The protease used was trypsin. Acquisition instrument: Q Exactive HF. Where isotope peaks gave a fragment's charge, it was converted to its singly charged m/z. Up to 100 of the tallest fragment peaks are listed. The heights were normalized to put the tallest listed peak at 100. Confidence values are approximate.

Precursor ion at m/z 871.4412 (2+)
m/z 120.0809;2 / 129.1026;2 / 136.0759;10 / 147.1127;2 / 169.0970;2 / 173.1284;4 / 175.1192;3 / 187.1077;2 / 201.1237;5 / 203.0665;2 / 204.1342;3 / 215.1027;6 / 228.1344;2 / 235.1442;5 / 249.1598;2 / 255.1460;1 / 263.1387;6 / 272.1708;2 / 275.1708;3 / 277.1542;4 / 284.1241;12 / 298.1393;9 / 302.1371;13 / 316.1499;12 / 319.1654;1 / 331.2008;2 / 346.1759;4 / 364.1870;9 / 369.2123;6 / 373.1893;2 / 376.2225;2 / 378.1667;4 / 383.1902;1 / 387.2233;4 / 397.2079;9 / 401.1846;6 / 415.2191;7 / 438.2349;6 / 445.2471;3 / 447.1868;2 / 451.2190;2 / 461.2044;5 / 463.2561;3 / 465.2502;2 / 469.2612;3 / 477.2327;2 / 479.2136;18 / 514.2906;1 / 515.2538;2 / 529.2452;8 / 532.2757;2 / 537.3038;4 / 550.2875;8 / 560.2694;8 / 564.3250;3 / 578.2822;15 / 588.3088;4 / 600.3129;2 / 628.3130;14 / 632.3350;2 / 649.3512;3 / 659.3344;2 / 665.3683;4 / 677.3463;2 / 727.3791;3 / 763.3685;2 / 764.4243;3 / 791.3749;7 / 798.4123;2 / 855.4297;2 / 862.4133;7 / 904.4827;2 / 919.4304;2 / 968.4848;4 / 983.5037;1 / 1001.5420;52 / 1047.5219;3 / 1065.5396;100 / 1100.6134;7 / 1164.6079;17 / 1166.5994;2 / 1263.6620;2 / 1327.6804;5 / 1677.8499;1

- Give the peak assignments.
  129.1026: y1-H2O, 136.0759: imm. Y, 147.1127: y1, 173.1284: int SL-CO, 187.1077: a2, 201.1237: int SL, 203.0665: int DS, 204.1342: y2, 215.1027: b2, 228.1344: int VQ, 235.1442: int YV-CO, 249.1598: int LY-CO, 263.1387: int YV, 275.1708: y3, 277.1542: int LY, 284.1241: b3-H2O, 298.1393: int DSL-H2O, 302.1371: b3, 316.1499: int DSL, 346.1759: int SLY-H2O, 364.1870: int SLY, 376.2225: int LYV, 387.2233: a4, 397.2079: b4-H2O, 401.1846: int VPGM(ox), 415.2191: b4, 438.2349: y4, 463.2561: int SLYV, 479.2136: int DSLY, 529.2452: int PGM(ox)VQ, 537.3038: y5, 550.2875: a5, 560.2694: b5-H2O, 578.2822: b5, 628.3130: int PGM(ox)VQV, 649.3512: a6, 659.3344: b6-H2O, 665.3683: y6, 677.3463: b6, 764.4243: y7, 904.4827: y9-CH4SO, 968.4848: y9, 1001.5420: y10-CH4SO, 1065.5396: y10, 1100.6134: y11-CH4SO, 1164.6079: y11, 1327.6804: y12

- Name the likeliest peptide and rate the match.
  VDSLYVPGM(ox)VQVYAGK, probability 0.99

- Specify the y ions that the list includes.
  y1, y2, y3, y4, y5, y6, y7, y9, y10, y11 and y12.

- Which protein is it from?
  Uncharacterized protein (SMACR_04508, A0A8S8ZUT6), residues 120 to 135.

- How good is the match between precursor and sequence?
  Expected m/z 871.4451; deviation -4.5 ppm.